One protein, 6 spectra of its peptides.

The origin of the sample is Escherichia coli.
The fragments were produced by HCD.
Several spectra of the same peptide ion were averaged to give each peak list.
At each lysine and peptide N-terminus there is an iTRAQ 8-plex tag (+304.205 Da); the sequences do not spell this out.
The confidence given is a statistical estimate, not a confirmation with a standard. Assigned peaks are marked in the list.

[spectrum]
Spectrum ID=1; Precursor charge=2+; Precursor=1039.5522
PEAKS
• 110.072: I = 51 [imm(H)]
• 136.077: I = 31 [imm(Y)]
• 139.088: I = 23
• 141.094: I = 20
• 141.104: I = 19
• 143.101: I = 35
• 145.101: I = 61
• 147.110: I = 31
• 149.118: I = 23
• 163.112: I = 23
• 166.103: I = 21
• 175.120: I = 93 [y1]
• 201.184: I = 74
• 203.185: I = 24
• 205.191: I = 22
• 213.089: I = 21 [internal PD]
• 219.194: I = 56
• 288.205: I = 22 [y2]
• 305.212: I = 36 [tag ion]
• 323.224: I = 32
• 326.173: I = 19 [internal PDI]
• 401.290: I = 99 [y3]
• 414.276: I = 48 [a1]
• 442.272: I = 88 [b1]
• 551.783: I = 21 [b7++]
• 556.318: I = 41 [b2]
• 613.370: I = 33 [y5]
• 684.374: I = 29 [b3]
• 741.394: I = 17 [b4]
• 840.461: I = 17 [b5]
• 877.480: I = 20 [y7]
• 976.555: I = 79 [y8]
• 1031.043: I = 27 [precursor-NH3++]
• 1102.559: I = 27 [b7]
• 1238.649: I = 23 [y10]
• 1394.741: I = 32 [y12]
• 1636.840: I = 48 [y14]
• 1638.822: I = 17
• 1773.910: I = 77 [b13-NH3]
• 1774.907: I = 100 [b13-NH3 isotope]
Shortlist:
  HNQGVFDVYTPDILR - firm

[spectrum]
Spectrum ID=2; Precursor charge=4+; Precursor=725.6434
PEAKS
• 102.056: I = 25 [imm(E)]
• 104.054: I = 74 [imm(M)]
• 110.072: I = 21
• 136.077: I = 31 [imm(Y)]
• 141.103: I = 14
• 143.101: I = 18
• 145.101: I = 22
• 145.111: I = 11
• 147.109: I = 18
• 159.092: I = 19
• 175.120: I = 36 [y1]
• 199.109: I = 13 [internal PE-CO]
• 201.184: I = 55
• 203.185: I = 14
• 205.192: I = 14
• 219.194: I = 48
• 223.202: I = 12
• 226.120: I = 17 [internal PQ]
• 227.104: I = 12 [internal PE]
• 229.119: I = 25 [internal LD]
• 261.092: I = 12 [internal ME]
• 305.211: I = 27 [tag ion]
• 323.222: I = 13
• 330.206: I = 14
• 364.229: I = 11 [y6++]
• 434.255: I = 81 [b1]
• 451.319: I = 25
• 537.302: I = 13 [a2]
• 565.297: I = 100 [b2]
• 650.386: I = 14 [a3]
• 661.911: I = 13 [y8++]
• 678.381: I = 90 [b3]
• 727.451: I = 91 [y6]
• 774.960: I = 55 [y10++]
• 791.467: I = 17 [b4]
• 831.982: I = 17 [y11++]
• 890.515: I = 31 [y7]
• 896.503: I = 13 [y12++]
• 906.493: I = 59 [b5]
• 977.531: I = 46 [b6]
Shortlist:
  EMLLDAMENPEKYPQLTIR - firm

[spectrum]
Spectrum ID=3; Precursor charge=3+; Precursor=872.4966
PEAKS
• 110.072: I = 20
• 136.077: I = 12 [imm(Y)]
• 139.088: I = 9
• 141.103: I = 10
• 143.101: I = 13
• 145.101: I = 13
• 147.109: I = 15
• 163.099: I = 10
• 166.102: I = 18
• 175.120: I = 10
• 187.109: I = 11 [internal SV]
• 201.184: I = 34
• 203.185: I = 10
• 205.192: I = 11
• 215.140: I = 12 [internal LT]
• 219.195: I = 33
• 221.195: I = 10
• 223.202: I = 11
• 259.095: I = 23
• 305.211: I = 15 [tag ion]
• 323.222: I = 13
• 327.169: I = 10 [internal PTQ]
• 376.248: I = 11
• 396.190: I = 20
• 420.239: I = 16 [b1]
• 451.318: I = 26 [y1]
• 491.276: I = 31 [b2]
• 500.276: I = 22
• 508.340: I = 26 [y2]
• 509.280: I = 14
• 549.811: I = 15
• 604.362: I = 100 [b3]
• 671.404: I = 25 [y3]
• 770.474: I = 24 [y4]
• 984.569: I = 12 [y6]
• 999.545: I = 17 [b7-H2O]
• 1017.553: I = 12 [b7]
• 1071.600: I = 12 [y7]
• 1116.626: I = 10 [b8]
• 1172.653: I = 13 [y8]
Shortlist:
  DAIPTQSVLTITSN[Deamidated]VVYGK - firm

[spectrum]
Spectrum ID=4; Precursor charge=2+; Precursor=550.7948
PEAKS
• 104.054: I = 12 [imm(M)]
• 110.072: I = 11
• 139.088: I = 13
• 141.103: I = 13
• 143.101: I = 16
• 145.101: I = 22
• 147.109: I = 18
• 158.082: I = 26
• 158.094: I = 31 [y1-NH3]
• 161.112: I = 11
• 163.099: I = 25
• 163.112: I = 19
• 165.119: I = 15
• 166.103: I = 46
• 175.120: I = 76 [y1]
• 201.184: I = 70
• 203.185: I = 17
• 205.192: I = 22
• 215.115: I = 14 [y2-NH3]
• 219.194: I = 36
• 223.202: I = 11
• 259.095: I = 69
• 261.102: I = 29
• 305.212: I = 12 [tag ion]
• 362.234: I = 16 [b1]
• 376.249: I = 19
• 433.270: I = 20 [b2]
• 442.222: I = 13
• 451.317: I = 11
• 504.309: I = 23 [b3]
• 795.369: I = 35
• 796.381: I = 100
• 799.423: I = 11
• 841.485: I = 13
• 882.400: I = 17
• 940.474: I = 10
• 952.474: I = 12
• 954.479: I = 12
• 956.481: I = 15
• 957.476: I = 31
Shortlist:
  GAAMSFGR - firm

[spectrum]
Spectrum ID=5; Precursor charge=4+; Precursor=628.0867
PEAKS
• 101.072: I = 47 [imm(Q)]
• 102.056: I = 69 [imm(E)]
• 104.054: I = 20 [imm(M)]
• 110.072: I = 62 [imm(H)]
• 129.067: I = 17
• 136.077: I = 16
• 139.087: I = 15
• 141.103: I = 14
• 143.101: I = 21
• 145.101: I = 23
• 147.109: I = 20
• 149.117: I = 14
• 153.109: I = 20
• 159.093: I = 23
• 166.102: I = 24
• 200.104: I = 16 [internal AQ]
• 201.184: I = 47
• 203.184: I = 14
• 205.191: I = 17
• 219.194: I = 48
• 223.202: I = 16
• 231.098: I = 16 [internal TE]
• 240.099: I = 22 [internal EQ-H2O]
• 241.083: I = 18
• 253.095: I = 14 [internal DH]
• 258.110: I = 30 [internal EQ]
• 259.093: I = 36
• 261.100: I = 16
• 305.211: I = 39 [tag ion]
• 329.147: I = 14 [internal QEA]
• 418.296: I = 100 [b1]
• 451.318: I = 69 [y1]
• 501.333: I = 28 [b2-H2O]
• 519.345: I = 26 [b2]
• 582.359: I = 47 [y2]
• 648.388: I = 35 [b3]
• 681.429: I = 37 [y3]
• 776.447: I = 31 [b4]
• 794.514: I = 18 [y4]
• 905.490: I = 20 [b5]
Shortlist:
  ITEQEAQEMVDHLVMK - firm

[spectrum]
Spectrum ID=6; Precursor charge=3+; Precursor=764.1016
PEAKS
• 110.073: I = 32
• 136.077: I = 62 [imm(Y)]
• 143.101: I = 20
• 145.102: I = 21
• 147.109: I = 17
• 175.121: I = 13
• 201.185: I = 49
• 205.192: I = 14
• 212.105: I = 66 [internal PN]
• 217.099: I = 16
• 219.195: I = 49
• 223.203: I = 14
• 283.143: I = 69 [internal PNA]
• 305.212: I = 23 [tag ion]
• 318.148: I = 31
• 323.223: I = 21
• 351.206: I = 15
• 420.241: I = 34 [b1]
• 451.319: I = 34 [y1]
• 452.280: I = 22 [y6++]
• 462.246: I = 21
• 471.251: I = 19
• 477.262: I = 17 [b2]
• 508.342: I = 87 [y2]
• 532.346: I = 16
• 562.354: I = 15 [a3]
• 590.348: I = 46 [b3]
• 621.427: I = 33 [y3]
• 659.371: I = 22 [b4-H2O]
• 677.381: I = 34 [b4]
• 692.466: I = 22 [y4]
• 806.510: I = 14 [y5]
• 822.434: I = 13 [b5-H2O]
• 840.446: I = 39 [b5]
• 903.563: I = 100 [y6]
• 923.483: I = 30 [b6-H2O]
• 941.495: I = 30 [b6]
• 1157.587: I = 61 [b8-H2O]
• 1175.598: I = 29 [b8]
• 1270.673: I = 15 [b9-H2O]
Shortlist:
  DGISYTFSIVPNALGK - firm

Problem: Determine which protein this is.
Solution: Formate acetyltransferase 1 (pflB, P09373).

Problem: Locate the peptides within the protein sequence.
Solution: HNQGVFDVYTPDILR (145-159), GAAMSFGR (272-279), ITEQEAQEMVDHLVMK (297-312), DAIPTQSVLTITSNVVYGK (597-615), DGISYTFSIVPNALGK (662-677), EMLLDAMENPEKYPQLTIR (714-732).

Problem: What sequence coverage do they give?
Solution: 12%, that is 93 of 760 residues.